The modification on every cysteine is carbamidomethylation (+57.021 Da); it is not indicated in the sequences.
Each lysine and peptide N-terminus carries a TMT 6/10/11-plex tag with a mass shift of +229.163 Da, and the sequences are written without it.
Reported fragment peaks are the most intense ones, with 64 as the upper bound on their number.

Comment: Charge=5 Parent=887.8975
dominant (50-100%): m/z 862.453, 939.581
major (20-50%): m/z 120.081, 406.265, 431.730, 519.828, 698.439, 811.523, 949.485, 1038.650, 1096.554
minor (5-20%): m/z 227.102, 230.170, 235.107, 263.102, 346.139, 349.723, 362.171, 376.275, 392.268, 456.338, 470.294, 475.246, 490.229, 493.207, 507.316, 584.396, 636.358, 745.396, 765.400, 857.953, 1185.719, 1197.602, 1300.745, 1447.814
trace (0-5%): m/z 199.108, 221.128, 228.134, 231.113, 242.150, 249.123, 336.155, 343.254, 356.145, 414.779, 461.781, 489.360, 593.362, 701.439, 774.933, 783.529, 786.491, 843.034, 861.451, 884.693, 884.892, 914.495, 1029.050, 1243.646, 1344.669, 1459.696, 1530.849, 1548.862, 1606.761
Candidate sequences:
* GSIMLDREASSLPQLVEMIADHQIETGLLKPDLK [90%]
Molecular formula: C187[13C]12H335N46[15N]3O59S2 | Explained intensity: 7% | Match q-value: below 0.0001 | Source protein: Electrogenic sodium bicarbonate cotransporter 1 (Slc4a4, O88343)
Peak identities: tag ion at 230.170 | y1 at 376.275 | y2 at 489.360 | y4 at 701.439 | b12++ at 745.396 | y10++ at 786.491 | y11++ at 843.034 | b14++ at 857.953 | b15++ at 914.495 | b21++ at 1243.646

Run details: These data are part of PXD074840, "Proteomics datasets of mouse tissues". The sample was taken from Mus musculus. Sample conditions: strain: C57BL/6N; sex: male and female mixed in TMT set. Proteins were proteolysed with trypsin. Spectra from Orbitrap Exploris 240, fragmentation method HCD.